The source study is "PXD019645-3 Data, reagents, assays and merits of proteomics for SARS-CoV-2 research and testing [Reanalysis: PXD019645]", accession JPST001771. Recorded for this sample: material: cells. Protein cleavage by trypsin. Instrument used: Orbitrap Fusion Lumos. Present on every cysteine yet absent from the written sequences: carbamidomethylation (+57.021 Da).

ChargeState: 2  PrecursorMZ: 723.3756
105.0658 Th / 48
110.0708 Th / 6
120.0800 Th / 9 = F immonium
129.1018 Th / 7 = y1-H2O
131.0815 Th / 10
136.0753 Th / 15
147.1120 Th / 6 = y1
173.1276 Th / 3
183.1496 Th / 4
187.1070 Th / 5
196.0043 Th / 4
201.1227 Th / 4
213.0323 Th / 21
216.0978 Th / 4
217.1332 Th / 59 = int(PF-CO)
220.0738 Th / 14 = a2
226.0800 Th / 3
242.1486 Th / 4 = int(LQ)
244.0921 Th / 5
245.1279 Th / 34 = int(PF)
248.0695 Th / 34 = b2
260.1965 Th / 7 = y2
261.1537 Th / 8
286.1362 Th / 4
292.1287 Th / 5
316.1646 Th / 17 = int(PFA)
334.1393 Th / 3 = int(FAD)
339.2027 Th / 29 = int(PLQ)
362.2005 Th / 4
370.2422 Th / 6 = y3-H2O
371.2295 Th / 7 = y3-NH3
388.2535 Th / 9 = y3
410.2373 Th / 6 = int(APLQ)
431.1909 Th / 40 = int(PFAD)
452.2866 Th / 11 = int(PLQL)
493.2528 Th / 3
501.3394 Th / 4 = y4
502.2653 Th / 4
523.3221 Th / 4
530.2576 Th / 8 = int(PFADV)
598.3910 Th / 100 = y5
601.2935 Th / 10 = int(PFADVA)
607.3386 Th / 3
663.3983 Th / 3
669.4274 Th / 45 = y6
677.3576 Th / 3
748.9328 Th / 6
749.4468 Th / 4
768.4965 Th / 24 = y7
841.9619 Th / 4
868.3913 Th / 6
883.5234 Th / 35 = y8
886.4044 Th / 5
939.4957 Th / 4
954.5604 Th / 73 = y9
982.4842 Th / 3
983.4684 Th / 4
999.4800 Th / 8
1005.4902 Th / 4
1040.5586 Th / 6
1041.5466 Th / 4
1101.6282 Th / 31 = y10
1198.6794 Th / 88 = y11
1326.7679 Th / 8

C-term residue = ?
Lysine, symbol K.

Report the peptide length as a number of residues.
Its length is 13 residues.

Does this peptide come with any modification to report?
No, none to report.

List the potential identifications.
SCPFADVAPLQLK, high

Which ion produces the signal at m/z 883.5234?
It is y8 at m/z 883.5234: the last 8 residues (DVAPLQLK), charge 1+.

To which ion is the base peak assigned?
The ion y5 accounts for m/z 598.3910: the last 5 residues (PLQLK), charge 1+.